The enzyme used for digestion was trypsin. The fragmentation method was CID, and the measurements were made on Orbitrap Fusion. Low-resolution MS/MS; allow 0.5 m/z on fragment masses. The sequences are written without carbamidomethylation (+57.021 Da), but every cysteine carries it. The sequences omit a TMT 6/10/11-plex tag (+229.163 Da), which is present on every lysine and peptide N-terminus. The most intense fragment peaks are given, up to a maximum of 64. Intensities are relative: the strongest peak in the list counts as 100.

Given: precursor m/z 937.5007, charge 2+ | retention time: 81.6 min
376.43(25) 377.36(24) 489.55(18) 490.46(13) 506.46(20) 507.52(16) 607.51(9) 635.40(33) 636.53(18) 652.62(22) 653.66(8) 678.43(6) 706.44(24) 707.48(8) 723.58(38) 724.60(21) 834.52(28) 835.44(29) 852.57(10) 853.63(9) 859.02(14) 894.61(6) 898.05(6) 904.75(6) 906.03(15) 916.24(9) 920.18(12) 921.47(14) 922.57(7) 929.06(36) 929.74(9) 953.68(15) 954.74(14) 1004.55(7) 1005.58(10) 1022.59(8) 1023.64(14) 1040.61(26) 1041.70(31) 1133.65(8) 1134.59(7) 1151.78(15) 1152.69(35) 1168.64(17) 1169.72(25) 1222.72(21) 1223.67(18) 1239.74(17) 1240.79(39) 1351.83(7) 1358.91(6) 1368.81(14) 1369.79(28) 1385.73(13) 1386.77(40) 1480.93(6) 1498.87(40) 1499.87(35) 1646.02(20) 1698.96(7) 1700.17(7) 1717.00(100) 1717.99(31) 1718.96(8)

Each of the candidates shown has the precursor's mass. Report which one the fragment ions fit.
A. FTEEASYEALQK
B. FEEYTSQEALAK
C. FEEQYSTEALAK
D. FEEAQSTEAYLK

It's D: FEEAQSTEAYLK. Matched b and y fragment ions: 6 for A, 7 for B, 7 for C and 21 for D.

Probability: 99%
Marked peaks:
376.43,y1
377.36,b1
489.55,y2
506.46,b2
607.51,a3
635.40,b3
636.53,b3+i
652.62,y3
653.66,y3+i
678.43,a4
706.44,b4
707.48,b4+i
723.58,y4
724.60,y4+i
834.52,b5
852.57,y5
921.47,b6
922.57,b6+i
953.68,y6
1004.55,b7-18
1005.58,b7-17
1022.59,b7
1023.64,y7-17
1040.61,y7
1133.65,b8-18
1151.78,b8 or y8-17
1168.64,y8
1222.72,b9
1223.67,b9+i
1239.74,y9
1351.83,y10-17
1368.81,y10
1385.73,b10
1498.87,b11
1499.87,b11+i